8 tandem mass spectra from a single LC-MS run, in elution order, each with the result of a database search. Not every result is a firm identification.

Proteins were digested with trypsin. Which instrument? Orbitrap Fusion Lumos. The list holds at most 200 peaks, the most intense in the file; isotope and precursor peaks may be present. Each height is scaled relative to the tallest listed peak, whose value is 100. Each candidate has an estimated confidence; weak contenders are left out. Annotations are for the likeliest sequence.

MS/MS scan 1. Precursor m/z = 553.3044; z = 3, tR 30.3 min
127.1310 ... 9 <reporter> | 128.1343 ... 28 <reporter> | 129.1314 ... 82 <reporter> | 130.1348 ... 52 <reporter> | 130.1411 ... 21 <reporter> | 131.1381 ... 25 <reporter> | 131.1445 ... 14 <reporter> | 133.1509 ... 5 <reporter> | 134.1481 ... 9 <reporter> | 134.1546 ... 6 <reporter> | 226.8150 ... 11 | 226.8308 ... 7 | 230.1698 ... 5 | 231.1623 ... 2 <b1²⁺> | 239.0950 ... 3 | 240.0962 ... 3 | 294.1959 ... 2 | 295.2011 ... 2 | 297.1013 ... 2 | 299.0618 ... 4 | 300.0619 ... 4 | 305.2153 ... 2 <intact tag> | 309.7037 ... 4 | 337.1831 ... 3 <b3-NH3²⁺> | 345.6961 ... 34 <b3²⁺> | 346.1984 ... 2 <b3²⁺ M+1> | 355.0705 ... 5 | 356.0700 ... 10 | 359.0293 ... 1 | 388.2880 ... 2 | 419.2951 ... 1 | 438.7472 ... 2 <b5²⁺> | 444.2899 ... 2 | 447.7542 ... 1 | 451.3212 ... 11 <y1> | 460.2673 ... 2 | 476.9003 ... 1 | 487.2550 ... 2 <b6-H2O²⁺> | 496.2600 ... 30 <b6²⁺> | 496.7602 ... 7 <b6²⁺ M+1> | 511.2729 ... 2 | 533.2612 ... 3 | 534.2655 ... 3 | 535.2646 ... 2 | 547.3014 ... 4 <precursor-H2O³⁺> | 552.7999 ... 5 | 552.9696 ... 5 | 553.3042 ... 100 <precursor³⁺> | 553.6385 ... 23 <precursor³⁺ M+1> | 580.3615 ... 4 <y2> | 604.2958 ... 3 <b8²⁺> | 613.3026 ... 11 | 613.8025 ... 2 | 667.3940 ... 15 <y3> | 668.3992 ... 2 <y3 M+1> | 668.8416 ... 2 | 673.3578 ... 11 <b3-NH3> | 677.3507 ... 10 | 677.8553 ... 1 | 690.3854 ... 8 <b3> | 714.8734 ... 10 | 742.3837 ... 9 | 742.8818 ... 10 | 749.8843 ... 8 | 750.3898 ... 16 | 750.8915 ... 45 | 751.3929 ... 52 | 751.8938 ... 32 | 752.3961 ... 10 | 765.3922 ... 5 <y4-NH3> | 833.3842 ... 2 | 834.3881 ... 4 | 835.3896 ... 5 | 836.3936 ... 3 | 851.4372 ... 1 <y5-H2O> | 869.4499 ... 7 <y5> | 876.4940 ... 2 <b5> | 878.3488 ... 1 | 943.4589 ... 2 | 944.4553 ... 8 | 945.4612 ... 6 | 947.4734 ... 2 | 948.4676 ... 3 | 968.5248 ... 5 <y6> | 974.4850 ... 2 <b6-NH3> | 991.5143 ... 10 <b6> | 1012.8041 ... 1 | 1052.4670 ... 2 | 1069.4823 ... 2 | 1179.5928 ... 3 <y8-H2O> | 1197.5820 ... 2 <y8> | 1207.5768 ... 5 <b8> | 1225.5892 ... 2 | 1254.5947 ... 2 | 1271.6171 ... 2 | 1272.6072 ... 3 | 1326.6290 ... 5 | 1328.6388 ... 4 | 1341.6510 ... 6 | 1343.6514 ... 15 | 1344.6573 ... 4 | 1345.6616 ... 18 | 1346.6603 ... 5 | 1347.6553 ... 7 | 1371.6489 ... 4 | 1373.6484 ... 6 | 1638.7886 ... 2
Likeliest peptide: [TMTpro]-RNDVSDSEK[TMTpro] [0.99]

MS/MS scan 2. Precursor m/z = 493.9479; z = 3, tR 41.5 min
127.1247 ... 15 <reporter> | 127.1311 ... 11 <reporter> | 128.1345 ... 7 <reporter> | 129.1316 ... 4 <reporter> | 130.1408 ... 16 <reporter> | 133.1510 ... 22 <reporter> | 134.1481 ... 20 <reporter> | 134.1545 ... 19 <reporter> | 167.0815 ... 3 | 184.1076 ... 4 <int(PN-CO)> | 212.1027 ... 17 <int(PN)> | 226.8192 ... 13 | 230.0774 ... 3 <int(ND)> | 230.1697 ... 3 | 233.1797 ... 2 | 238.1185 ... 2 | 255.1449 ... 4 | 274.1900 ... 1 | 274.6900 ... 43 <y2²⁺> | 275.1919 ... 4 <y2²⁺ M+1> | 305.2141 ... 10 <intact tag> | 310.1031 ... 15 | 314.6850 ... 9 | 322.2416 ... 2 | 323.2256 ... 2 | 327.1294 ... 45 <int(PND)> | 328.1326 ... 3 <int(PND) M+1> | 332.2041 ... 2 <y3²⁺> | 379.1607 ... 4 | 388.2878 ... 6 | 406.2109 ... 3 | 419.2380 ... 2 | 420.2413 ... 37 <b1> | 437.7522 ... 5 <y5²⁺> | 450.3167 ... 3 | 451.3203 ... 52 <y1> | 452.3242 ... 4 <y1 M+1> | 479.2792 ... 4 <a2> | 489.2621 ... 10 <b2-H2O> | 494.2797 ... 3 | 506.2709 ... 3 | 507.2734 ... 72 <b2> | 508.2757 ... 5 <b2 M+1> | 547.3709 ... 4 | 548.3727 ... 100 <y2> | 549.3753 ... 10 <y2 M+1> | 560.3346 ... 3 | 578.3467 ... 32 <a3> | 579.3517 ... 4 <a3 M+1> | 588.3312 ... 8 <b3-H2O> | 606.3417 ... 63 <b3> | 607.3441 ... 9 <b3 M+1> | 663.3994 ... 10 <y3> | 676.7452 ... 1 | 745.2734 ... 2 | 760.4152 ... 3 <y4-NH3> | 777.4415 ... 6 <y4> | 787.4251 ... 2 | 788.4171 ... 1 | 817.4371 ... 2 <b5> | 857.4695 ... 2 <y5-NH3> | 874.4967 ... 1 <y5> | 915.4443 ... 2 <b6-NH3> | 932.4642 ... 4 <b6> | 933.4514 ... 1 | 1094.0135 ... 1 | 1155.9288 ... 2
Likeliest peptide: [TMTpro]-N[Deamidated]SVPNDPK[TMTpro] [0.99]

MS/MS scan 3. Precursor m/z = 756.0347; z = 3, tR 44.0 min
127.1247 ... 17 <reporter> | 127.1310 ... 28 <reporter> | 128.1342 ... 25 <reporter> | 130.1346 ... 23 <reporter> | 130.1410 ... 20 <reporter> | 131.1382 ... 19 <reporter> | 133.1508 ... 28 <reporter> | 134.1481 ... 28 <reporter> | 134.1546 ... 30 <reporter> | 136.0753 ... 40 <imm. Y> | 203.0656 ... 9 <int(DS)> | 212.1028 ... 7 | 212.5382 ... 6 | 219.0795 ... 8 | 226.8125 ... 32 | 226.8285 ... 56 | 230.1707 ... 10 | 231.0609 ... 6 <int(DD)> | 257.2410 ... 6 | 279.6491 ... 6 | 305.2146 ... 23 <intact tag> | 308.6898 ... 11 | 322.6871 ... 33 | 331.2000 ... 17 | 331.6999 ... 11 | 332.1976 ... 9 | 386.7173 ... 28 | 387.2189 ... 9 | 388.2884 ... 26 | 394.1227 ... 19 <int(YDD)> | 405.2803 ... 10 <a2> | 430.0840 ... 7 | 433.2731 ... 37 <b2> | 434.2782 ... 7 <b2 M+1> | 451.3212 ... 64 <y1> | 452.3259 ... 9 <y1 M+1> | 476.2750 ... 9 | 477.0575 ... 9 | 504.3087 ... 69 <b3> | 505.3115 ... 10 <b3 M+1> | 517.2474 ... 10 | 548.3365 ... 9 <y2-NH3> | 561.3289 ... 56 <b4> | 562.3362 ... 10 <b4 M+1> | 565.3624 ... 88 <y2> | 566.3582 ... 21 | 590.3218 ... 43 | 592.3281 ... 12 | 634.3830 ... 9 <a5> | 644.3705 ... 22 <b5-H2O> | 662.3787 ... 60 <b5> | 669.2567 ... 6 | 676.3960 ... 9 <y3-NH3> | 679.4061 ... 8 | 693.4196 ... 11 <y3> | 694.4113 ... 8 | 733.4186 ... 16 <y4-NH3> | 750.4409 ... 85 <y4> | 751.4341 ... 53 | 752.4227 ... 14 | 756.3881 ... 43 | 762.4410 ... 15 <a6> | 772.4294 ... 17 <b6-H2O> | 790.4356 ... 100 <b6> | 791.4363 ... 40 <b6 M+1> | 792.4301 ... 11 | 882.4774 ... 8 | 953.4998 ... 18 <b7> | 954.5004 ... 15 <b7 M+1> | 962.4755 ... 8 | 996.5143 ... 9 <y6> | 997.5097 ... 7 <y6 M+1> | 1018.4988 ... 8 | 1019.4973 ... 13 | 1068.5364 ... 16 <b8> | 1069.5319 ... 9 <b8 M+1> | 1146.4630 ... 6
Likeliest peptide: [TMTpro]-GAAGTQYDDSN[Deamidated]MGQNK[TMTpro] [0.80] or [TMTpro]-GAAGTQYDDSNMGQ[Deamidated]NK[TMTpro] [0.15]
The fragments leave the site open.

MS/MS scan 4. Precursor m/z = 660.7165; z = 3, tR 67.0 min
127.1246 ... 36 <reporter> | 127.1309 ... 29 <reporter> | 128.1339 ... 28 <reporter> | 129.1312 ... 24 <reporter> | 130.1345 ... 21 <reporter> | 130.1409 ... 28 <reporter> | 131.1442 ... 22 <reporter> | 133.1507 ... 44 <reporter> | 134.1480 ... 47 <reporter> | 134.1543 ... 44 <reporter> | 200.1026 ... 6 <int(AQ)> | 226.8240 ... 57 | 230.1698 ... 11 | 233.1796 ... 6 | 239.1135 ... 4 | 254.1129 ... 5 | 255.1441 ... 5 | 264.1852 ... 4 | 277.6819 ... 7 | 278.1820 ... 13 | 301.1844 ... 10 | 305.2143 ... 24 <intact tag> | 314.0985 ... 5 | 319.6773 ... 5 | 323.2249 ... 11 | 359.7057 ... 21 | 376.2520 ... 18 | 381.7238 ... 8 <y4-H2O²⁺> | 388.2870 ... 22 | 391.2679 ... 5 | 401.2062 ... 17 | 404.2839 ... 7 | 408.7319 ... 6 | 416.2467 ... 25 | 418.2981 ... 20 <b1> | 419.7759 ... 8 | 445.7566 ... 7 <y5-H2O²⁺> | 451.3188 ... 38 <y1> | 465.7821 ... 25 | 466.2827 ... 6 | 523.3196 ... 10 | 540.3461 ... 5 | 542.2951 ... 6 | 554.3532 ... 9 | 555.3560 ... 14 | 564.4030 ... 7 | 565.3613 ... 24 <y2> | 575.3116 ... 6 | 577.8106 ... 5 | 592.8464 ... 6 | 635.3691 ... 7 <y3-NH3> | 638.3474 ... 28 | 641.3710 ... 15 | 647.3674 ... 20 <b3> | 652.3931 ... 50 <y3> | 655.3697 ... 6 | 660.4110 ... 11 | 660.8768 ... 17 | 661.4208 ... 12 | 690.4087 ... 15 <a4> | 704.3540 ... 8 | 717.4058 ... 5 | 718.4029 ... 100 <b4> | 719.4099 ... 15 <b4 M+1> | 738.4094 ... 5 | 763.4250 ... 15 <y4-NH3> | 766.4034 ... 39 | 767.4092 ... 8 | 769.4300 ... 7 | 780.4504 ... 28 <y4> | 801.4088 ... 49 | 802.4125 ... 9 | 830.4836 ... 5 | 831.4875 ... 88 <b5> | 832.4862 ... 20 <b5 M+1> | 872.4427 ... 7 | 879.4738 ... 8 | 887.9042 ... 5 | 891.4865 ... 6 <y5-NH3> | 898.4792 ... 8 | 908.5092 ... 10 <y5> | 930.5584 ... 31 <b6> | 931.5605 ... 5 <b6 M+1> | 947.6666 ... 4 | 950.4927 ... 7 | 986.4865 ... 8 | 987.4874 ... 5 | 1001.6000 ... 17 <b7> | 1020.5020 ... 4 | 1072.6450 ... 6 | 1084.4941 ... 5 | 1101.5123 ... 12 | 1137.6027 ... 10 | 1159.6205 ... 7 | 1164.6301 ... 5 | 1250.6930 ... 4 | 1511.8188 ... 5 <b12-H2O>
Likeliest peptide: [TMTpro]-LS[Formyl]NALVAAQQSNK[TMTpro] [0.85] or something unlisted [0.15]

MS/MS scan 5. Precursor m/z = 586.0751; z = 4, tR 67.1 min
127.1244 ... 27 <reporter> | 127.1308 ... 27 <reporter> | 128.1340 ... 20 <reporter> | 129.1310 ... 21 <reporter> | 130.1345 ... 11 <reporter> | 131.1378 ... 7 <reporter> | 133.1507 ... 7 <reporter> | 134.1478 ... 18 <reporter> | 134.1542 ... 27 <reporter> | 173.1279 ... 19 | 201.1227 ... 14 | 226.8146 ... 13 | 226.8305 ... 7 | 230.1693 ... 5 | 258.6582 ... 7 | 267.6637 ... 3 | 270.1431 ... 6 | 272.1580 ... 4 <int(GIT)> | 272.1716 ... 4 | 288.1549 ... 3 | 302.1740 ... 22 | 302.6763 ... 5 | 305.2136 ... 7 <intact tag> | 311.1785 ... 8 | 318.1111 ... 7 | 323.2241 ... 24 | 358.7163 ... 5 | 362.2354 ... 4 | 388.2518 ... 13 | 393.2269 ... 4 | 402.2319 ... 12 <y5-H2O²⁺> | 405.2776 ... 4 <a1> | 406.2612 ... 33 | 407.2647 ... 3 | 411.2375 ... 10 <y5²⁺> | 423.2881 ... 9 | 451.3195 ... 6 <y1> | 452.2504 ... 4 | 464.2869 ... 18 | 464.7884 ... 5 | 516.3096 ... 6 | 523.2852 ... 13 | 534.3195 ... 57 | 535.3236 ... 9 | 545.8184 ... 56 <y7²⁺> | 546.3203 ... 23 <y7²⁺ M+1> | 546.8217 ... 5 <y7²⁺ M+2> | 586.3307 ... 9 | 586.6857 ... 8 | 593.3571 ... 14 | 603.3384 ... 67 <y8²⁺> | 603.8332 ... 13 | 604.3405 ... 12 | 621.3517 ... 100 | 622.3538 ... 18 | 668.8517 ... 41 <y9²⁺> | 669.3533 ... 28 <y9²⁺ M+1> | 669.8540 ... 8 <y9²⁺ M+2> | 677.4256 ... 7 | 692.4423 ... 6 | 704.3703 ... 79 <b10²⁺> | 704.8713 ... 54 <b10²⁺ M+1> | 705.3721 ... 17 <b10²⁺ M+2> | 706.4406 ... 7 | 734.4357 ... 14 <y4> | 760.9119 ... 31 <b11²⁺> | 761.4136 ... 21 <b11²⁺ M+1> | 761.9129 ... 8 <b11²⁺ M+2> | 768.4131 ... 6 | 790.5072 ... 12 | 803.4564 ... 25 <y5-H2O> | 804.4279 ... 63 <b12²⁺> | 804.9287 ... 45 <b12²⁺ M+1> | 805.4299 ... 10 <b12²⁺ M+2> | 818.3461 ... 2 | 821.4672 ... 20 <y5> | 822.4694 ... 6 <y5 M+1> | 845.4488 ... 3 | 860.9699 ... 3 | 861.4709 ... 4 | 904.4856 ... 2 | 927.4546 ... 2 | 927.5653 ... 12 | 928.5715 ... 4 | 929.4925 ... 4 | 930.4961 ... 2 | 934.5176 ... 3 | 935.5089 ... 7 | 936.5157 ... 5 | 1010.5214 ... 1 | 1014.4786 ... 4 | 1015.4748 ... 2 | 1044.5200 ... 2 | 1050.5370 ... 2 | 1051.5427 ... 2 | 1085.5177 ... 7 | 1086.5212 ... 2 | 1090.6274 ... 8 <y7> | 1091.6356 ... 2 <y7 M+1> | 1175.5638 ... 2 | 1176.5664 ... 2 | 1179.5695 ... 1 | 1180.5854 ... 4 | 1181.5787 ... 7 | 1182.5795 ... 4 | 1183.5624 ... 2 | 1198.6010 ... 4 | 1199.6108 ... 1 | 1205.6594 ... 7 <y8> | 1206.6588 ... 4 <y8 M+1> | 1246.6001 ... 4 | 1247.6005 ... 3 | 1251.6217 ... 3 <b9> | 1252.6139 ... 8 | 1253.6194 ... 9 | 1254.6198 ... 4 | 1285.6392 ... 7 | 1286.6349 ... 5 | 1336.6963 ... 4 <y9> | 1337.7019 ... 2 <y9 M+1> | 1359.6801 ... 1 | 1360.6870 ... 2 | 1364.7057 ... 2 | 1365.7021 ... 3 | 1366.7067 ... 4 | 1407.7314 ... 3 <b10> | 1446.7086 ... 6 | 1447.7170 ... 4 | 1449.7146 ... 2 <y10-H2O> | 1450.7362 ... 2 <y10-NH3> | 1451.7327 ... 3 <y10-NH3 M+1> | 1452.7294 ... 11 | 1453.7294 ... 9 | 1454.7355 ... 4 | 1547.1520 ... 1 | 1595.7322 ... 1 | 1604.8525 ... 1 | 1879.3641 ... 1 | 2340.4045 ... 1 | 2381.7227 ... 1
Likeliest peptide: [TMTpro]-QGGITLMMDRLSN[Deamidated]PAK[TMTpro] [0.30] or something unlisted [0.70]

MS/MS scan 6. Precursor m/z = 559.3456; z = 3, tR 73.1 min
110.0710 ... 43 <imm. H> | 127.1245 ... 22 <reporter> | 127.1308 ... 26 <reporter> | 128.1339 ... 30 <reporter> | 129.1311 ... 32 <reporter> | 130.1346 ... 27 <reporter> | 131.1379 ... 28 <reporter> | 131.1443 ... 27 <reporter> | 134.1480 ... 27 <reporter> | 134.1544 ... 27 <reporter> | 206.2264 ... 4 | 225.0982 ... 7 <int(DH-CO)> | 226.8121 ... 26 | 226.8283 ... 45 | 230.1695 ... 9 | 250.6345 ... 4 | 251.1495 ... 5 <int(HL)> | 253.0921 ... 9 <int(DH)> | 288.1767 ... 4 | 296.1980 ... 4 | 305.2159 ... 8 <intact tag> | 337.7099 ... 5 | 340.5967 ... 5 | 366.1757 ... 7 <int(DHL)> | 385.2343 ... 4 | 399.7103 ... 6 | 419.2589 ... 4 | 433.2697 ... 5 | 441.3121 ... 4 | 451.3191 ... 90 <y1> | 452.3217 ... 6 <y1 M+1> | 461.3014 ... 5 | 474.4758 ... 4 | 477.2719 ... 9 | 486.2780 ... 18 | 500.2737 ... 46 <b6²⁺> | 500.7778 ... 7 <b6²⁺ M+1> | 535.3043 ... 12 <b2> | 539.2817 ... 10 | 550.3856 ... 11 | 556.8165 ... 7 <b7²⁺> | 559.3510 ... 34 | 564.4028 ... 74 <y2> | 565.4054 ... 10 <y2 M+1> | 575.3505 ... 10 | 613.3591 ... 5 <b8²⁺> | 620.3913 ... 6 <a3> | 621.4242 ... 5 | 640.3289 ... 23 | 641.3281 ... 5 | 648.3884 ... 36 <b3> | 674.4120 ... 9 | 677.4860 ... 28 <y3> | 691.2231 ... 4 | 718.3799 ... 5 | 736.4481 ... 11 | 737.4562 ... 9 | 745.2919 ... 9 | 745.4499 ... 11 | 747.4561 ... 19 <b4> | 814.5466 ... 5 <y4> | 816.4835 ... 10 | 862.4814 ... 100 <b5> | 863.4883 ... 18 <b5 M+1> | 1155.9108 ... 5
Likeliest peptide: [TMTpro]-T[Formyl]TLVDHLIK[TMTpro] [0.45] or [TMTpro]-TT[Formyl]LVDHLIK[TMTpro] [0.45]
The fragments leave the site open.

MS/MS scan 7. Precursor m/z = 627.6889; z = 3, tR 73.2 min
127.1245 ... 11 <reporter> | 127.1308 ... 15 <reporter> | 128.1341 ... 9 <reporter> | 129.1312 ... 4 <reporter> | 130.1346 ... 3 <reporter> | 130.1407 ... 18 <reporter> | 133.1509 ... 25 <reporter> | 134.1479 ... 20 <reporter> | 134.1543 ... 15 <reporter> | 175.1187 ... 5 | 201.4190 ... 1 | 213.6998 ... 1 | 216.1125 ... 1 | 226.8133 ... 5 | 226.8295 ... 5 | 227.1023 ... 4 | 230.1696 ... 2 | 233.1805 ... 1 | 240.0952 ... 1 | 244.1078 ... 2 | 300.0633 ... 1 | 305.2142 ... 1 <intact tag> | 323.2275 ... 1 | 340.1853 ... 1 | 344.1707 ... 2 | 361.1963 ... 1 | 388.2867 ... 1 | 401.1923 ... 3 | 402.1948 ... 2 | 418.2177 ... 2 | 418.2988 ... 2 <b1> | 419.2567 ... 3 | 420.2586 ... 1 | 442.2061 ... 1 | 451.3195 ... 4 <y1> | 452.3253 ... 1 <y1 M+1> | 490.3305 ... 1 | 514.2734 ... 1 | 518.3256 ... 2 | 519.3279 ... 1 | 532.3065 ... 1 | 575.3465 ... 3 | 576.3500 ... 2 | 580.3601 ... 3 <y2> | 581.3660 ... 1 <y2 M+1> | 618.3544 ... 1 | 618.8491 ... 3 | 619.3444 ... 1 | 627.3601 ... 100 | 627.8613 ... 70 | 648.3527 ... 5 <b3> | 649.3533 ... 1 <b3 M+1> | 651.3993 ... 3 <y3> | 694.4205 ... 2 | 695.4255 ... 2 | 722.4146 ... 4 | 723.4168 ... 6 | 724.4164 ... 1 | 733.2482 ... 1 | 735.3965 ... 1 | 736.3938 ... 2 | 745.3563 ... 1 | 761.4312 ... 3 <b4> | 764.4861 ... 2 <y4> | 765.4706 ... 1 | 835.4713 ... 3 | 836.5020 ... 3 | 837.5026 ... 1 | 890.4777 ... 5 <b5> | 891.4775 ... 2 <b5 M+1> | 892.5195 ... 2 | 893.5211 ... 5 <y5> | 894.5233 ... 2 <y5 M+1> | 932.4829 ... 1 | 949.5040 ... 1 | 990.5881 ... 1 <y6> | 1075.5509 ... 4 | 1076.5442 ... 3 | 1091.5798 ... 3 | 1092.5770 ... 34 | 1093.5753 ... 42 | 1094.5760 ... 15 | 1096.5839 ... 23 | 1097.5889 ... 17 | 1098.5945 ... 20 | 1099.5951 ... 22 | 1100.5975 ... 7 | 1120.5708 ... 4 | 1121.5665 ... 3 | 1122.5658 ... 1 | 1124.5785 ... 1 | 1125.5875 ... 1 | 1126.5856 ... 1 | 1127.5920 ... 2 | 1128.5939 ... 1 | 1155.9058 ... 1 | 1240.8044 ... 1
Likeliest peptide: [TMTpro]-IDDIEPELAEK[TMTpro] isolated at M+1 [0.90]

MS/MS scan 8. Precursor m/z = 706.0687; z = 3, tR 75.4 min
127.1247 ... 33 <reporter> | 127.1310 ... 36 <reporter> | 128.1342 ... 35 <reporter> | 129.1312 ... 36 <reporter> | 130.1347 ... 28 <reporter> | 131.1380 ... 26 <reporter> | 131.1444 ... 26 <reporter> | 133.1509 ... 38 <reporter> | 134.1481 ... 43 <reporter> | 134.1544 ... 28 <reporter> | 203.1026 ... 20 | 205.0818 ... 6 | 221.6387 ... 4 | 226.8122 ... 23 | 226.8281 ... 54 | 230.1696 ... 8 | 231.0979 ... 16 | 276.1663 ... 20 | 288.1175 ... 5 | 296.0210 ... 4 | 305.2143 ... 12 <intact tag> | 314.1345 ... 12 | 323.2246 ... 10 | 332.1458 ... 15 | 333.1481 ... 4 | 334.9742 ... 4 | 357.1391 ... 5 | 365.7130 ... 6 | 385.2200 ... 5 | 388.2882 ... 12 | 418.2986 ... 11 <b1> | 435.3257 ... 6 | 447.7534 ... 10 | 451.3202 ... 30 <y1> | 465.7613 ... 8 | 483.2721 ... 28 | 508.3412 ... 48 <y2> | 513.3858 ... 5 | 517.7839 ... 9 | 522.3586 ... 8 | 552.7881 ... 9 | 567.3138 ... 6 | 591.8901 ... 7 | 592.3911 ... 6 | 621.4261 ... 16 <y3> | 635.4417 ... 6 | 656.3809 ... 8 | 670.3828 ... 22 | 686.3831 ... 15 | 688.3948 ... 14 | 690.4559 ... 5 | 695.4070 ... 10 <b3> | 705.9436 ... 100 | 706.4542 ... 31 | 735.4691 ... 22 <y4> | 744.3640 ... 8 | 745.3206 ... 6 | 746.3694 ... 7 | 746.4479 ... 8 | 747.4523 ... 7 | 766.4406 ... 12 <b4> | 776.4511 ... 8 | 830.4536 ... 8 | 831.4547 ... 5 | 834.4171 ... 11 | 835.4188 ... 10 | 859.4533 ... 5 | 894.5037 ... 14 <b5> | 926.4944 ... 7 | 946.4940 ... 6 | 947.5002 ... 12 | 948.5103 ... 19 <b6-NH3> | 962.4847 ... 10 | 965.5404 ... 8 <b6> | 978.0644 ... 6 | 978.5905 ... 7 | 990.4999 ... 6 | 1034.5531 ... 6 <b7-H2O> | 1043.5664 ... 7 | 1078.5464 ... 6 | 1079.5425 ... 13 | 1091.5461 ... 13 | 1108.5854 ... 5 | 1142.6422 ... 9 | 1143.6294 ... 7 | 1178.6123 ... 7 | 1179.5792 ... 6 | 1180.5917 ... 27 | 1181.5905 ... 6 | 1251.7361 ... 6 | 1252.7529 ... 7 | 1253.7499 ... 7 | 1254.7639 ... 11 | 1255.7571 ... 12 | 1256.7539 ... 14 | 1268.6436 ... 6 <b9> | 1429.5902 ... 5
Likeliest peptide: [TMTpro]-LW[Trp->Kynurenin]SAQASSEINLGK[TMTpro] [0.90]